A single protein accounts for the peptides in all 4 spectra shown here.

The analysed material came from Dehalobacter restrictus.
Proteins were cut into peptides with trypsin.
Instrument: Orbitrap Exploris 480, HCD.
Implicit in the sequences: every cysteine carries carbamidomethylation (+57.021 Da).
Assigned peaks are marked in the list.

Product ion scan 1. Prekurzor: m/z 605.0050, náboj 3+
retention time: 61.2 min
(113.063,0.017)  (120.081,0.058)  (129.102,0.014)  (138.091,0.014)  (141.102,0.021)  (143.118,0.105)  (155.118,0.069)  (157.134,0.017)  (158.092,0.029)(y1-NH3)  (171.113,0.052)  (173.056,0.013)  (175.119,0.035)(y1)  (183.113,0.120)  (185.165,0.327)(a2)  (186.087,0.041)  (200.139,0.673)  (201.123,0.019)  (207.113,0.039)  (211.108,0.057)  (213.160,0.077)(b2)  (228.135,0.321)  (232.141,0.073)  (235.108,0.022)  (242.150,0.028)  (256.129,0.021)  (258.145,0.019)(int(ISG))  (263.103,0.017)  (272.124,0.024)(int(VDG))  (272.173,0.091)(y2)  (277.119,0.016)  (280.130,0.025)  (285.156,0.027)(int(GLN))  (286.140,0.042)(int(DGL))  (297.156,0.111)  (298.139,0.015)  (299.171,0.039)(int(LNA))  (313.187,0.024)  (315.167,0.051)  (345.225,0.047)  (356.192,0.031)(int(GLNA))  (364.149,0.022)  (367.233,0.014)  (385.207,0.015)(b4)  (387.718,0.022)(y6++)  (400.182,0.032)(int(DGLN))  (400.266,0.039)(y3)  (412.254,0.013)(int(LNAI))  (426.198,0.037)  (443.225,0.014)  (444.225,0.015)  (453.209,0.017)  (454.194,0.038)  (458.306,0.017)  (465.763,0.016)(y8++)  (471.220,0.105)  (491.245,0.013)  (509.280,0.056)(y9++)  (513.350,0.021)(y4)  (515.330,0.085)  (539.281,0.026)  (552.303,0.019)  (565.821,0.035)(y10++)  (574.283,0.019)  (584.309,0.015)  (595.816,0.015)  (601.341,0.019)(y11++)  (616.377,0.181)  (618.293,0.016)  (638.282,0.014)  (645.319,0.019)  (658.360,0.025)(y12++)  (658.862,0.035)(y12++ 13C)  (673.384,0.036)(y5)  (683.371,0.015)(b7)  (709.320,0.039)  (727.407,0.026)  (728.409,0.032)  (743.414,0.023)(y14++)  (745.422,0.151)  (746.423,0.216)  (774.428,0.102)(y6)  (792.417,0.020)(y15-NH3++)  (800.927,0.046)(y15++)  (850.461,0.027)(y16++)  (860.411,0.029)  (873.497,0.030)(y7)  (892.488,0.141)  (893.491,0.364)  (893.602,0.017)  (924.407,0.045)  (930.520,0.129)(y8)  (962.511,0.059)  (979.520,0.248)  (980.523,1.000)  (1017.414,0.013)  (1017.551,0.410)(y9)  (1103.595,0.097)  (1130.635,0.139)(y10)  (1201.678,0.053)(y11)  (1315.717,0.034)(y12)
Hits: {"IVDGLNAISGVTCLKPR": 0.99}
Further peaks fit a co-eluting peptide: NLSFETGIIGR, 2+, precursor 603.83. Ions: b2 228.135, y2 232.141, b3 315.167, y3 345.225, y4 458.306, y5 515.330, y6 616.377, y7 745.422, y8 892.488, y9 979.520

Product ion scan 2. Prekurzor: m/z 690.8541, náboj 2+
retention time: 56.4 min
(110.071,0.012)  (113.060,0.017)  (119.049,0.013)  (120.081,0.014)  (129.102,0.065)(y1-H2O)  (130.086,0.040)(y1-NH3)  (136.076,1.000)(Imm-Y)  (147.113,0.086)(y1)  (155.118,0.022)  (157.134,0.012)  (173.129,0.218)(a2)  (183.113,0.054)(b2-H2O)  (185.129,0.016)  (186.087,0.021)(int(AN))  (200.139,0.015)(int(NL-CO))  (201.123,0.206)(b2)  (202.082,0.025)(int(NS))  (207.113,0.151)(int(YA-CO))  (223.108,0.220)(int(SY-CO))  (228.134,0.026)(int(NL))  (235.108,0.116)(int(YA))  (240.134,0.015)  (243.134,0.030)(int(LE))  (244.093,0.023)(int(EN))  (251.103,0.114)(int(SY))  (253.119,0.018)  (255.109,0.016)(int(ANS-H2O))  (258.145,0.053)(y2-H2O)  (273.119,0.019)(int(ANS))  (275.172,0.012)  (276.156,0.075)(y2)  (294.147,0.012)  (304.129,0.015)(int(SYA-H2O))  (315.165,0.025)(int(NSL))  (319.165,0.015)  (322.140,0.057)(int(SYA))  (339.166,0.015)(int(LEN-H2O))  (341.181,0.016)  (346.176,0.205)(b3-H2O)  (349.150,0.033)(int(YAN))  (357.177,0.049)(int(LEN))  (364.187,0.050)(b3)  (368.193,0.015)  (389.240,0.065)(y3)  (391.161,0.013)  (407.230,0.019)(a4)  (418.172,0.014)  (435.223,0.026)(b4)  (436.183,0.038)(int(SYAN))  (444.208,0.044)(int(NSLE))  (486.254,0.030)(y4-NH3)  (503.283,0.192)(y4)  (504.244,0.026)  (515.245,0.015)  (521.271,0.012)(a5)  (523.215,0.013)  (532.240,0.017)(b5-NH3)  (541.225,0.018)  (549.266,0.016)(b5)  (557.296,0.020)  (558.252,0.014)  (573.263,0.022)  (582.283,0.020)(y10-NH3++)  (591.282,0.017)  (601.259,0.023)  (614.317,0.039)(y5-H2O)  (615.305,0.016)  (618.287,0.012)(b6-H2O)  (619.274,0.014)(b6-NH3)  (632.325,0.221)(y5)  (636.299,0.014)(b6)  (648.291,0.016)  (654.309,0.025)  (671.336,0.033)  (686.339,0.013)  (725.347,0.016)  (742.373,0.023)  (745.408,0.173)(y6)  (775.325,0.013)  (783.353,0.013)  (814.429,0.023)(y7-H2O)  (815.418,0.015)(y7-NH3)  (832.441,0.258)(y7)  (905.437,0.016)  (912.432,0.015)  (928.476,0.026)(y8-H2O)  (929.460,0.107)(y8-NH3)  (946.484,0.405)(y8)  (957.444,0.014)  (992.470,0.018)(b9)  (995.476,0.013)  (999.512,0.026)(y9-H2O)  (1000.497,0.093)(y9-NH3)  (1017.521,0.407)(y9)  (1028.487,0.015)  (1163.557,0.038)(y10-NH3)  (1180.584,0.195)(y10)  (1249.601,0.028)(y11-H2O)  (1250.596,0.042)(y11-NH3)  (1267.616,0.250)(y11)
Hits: {"ISYANSLENLEK": 0.99}

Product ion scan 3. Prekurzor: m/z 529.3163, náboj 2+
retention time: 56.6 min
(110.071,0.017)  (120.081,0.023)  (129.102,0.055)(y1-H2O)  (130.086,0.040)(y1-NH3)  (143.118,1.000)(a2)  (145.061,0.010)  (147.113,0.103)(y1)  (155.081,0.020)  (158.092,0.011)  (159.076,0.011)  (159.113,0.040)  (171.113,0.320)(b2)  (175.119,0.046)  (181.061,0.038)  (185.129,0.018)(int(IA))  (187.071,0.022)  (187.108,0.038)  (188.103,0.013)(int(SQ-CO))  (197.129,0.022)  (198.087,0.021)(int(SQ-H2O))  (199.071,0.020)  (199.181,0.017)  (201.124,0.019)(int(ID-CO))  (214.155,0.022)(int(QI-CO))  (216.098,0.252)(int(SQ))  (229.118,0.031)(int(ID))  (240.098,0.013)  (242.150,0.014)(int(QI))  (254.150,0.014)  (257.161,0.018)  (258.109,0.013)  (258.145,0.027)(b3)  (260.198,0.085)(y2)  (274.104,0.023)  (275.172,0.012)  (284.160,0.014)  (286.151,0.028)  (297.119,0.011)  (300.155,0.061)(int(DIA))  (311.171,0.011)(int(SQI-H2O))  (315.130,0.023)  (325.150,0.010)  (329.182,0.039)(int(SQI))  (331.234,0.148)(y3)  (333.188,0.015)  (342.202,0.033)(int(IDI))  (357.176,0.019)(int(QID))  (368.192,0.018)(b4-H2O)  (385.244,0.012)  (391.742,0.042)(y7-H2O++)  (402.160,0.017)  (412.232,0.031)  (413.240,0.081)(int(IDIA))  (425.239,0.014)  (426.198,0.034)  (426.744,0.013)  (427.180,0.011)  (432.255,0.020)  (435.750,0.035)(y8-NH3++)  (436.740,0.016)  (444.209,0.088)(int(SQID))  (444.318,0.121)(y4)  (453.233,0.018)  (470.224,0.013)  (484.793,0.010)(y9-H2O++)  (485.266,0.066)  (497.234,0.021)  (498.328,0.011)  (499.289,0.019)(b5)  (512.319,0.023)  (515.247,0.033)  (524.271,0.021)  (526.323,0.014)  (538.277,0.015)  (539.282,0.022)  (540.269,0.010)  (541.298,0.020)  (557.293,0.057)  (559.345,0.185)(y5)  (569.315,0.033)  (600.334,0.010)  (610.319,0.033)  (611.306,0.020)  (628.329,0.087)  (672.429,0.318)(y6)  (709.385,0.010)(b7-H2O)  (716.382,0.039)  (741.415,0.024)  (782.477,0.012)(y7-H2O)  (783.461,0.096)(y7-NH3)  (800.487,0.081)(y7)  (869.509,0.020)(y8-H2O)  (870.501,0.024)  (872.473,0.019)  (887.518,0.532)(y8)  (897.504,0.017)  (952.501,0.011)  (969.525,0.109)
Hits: {"AVSQIDIALK": 0.99}
Further peaks fit a co-eluting peptide: VSGEQLPGVFHVSAR, 3+, precursor 528.28. Ions: y1 175.119, b2 187.108, y3 333.188, y4 432.255, y5 569.315, y6 716.382, y8 872.473, y9 969.525

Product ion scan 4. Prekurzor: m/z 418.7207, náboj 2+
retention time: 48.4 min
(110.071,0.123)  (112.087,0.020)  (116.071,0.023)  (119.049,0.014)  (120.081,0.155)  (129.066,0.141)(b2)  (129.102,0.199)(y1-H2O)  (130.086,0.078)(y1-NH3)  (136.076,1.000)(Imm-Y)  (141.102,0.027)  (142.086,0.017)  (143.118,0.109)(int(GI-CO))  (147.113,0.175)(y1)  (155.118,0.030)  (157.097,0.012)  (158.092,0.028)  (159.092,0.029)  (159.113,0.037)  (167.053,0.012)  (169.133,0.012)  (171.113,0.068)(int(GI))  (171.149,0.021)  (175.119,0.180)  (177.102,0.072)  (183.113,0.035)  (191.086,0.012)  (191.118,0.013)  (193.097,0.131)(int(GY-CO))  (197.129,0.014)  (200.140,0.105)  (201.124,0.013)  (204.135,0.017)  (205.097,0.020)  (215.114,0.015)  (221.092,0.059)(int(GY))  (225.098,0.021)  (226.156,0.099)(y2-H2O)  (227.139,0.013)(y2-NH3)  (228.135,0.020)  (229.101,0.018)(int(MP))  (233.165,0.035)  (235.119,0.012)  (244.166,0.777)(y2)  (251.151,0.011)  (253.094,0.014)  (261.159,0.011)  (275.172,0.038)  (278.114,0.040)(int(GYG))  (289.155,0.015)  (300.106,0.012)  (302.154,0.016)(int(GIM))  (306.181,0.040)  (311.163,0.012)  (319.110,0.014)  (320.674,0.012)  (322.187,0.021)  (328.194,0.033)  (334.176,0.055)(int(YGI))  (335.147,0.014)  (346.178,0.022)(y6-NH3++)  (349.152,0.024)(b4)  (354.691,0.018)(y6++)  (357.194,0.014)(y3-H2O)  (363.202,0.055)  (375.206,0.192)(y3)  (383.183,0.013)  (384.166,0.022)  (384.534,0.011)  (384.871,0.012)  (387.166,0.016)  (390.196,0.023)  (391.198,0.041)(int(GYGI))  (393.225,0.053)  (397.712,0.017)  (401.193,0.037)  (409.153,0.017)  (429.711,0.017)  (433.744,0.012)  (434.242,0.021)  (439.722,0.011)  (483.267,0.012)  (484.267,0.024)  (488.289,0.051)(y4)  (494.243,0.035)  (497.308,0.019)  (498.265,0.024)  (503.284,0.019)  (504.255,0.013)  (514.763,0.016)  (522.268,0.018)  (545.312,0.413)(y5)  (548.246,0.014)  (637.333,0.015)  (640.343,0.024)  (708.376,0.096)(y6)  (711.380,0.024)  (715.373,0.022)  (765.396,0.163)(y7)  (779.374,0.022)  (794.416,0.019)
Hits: {"AGYGIMPK": 0.99}
Further peaks fit a co-eluting peptide: NIGIM[Oxidation]AHIDAGK, 3+, precursor 419.22. Ions: y2 204.135, b2 228.135, y3 275.172, y4 390.196, y5 503.284, y6 640.343, y7 711.380

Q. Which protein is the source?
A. Aminotransferase (GQ588_08620, A0A857DH78).

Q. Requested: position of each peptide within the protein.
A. AGYGIMPK (246-253), IVDGLNAISGVTCLKPR (303-319), ISYANSLENLEK (366-377), AVSQIDIALK (378-387).

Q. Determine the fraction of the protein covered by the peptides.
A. Covered residues: 47/389 (12%).